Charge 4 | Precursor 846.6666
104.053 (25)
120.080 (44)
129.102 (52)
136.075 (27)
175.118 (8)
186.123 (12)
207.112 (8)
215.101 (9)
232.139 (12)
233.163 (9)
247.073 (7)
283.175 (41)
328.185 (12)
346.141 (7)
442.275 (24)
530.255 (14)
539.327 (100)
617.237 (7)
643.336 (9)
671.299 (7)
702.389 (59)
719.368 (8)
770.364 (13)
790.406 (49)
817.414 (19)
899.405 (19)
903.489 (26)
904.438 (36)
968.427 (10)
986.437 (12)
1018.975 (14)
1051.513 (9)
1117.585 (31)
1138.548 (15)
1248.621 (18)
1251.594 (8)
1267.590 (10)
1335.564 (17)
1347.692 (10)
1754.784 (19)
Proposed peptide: FLKSGDAAIVDMVPGKPMC(cam)VESFSDYPPLGR - firm, 99%
Modified residues: carbamidomethylation on C19
Chemical formula: C151H235N37O45S3
Theoretical neutral mass: 3382.6400 Da
Mass error: -0.8 ppm
Matched intensity: 76%
Observed mass: 3382.637 Da
Peak annotations:
y5: 539.327
y6: 702.389
b8: 790.406
imm. F: 120.080
int(PGK): 283.175
b11: 1117.585
imm. Y: 136.075
b9: 903.489
imm. M: 104.053
y4: 442.275
y7: 817.414
y15: 1754.784
b12: 1248.621
y10: 1138.548
y18++: 1018.975
int(IVD): 328.185
b3-H2O++: 186.123
y2: 232.139
y11: 1267.590
b13: 1347.692
a2: 233.163
y9: 1051.513
int(VD): 215.101
y1: 175.118
b7: 719.368
int(PGKPMC(cam)): 671.299
int(VDM): 346.141
int(PMC(cam)VE): 617.237
int(DM): 247.073

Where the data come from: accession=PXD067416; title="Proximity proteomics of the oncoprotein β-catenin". organism=Homo sapiens. Recorded for this sample: strain: HEK293T; material: cells, streptavidin pull-down of biotinylated proteins; treatment: biotin; dose: 500 µM biotin; time: 0.5 h biotin labelling; medium: DMEM with 10% fetal bovine serum. Digest: trypsin. How were the spectra acquired? On LTQ Orbitrap Velos, using HCD.